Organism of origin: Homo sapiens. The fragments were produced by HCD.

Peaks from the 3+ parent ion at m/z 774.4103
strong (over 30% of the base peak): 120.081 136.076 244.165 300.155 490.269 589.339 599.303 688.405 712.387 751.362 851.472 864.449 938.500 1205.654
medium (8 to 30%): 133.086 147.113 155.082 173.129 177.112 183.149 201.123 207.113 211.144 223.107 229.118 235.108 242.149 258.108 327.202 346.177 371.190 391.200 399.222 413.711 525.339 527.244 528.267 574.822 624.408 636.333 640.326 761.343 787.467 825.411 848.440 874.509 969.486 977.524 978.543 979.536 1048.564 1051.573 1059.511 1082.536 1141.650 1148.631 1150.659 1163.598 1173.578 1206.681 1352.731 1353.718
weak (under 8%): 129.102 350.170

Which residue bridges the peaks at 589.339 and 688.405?
A residue mass of 99.068, that of valine (V), matches the observed gap of 99.066.

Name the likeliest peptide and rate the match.
ADLVEALQEFGPISYVVVM[+15.9949]PK
Confidence: confident

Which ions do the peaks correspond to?
938.500 y8; 300.155 b3; 589.339 y5; 688.405 y6; 851.472 y7; 136.076 imm(Y); 490.269 y4; 244.165 y2; 712.387 b7; 1205.654 y11; 599.303 b6; 120.081 imm(F); 969.486 b9; 183.149 int PI-28; 391.200 y3; 1148.631 y10; 528.267 b5; 787.467 y7-64; 624.408 y6-64; 525.339 y5-64; 399.222 b4; 147.113 y1; 1051.573 y9; 258.108 int QE; 1173.578 b11; 574.822 y10^2; 229.118 int DL; 242.149 int LQ; 201.123 int IS; 371.190 int LQE; 327.202 y3-64; 155.082 int GP; 211.144 int PI; 173.129 int IS-28; 1352.731 y12; 346.177 int VVM[+15.9949]; 350.170 int SYV; 129.102 y1-18
Looks chimeric with: YAPTEAQLNAVDALIDSMSLAK, charge 3, m/z 774.39; its peaks: 235.108 b2; 751.362 y7; 761.343 b7; 864.449 y8; 1048.564 y10; 1059.511 b10; 1163.598 y11